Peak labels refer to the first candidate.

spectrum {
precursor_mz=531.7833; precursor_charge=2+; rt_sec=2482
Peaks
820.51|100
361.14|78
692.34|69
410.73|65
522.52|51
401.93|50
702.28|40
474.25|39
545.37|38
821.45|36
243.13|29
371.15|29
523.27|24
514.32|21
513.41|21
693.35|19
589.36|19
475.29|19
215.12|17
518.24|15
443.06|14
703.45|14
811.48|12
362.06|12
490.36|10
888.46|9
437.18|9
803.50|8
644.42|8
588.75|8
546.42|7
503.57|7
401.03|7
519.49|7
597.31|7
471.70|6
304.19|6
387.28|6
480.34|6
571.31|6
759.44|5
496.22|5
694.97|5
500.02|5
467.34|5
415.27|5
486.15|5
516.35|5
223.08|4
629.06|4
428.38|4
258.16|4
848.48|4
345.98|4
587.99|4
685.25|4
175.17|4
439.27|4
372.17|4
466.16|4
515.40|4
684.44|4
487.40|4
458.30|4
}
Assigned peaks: no ion series assigned
Best hit: no reliable match
Measured neutral mass: 1061.552 Da

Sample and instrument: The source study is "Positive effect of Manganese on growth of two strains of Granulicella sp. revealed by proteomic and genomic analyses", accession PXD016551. Taxonomy: Granulicella sp. Recorded for this sample: strain: WH15; genome: CP042596; material: cells (cytosolic protein extract); time: day 4 of growth; medium: PSYL5 medium. Digested with trypsin. Run on LTQ Orbitrap Velos, fragmented with CID. Fragment tolerance: 0.5 m/z.